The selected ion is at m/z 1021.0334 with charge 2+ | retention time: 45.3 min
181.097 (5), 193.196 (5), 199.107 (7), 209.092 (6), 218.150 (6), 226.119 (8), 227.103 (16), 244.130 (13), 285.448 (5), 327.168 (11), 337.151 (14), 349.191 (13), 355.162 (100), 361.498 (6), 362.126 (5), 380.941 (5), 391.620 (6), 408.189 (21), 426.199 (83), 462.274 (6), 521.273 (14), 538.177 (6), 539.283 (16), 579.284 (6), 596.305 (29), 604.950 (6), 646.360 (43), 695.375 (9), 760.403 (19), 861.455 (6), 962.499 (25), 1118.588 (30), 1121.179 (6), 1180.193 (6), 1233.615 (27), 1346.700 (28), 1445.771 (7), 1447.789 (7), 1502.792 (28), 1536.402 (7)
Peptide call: [Delta:H(2)C(2)]-EAQALGVLDGVTTNPSLMAK
How sure: high, 85%
Could also be: -
Modifications: an acetaldehyde adduct on the N-terminus; Matched intensity: 85%; Bond coverage: 15 of 19; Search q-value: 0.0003; Organism: Flavobacterium johnsoniae; Precursor neutral mass: 2040.052 Da; Order taken from the database: E1-A2, G10-V11, P15-S16, A19-K20
Fragment assignments: 218.150 y2 | 349.191 y3 | 462.274 y4 | 646.360 y6 | 760.403 y7 | 861.455 y8 | 962.499 y9 | 1118.588 y11 | 1233.615 y12 | 1346.700 y13 | 1445.771 y14 | 1502.792 y15 | 227.103 b2 | 355.162 b3 | 426.199 b4 | 539.283 b5 | 596.305 b6 | 695.375 b7 | 209.092 b2-H2O | 337.151 b3-H2O | 408.189 b4-H2O | 521.273 b5-H2O | 579.284 b6-NH3 | 199.107 a2 | 327.168 a3

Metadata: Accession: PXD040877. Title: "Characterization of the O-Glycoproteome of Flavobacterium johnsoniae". Sample origin: Flavobacterium johnsoniae UW101. Experimental condition: strain: UW101; extract: SDS-PAGE gel bands, trypsin digest. Digestion: trypsin. Instrument | Orbitrap Fusion Lumos.